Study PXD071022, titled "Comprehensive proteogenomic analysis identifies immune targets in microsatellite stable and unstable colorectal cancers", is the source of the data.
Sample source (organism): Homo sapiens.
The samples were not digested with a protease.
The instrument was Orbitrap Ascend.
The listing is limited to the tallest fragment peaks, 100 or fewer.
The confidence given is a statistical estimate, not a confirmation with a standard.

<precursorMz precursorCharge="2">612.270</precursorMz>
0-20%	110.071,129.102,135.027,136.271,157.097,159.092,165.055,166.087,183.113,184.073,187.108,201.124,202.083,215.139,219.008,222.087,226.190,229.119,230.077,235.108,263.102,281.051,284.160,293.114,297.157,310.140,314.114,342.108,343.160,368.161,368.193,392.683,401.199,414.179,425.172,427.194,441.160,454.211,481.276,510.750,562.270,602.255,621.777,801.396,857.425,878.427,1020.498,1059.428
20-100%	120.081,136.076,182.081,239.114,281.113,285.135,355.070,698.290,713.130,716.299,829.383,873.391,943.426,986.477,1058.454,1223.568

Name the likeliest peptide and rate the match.
FHETSNINDF
Estimated confidence: 0.99

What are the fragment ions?
y1 at 166.087, y2 at 281.113, b2 at 285.135, b3 at 414.179, b5 at 602.255, b6 at 716.299, b7 at 829.383, b8 at 943.426, b9 at 1058.454, y2-H2O at 263.102, b6-H2O at 698.290, internal IND at 343.160, immonium H at 110.071, immonium F at 120.081

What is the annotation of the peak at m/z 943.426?
The ion observed at m/z 943.426 is b8. It represents the first 8 residues (FHETSNIN), charge 1+.

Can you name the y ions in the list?
y1 and y2.

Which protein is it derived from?
Glutamine synthetase (GLUL, P15104), residues 303 to 312.